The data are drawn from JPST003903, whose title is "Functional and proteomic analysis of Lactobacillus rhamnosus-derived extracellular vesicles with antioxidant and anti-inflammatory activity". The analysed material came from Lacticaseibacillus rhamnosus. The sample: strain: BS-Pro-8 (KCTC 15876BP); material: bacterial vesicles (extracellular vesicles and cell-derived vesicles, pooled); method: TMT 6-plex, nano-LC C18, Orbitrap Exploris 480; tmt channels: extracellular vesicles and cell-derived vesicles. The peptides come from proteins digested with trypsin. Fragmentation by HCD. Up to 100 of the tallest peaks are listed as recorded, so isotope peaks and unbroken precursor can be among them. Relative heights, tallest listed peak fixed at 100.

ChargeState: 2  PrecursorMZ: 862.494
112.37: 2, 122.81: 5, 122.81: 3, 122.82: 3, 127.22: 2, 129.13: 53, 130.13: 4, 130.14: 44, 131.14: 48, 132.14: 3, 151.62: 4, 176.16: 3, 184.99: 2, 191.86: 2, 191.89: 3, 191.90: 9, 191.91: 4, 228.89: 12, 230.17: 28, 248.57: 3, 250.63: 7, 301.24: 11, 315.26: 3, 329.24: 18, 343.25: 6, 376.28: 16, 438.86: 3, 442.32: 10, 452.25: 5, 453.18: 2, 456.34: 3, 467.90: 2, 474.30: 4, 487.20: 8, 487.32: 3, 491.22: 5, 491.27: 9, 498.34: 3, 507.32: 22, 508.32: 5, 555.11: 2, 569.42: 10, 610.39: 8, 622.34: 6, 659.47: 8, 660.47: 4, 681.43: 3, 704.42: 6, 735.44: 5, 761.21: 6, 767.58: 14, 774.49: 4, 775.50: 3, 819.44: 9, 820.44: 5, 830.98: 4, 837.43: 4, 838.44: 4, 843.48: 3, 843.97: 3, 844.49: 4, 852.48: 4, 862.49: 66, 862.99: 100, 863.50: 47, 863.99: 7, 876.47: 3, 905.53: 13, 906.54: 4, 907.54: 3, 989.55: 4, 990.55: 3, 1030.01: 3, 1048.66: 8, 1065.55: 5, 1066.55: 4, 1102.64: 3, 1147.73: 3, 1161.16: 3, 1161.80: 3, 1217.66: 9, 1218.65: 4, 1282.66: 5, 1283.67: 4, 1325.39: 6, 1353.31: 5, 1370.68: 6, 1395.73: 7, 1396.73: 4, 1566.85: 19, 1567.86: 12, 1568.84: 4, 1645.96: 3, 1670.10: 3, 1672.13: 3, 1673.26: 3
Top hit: (+229.16)-VLFDDGLIDMK(+229.16)
Confidence in the match: very strong, 99%
Modifications: a TMT 6/10/11-plex tag on the N-terminus and a TMT 6/10/11-plex tag on K11
Elemental formula: C73[13C]8H132N14[15N]2O22S
Calculated monoisotopic mass: 1722.9632 Da
Share of listed intensity explained: 66%
Cleavages seen: 9 of 10
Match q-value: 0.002
Source protein: Pyruvate kinase (pyk, A0A7Y7UHL5)
Location: 124-134
Neutral mass: 1722.973 Da
Cleavage: one end was not made by the enzyme
Stretches of unproven order: F3-D4
What each peak is:
129.13  tag reporter
130.13  tag reporter
130.14  tag reporter
131.14  tag reporter
132.14  tag reporter 13C
230.17  cleaved tag
301.24  a(1)
329.24  b(1)
376.28  y(1)
442.32  b(2)
507.32  y(2)
508.32  y(2) 13C
622.34  y(3)
704.42  b(4)
735.44  y(4)
819.44  b(5)
820.44  b(5) 13C
862.49  parent²⁺
862.99  parent²⁺ 13C
863.50  parent²⁺ 13C2
863.99  parent²⁺ 13C3
876.47  b(6)
905.53  y(6)
906.54  y(6) 13C
907.54  y(6) 13C2
989.55  b(7)
990.55  b(7) 13C
1102.64  b(8)
1217.66  b(9)
1218.65  b(9) 13C
1282.66  y(9)
1283.67  y(9) 13C
1395.73  y(10)
1396.73  y(10) 13C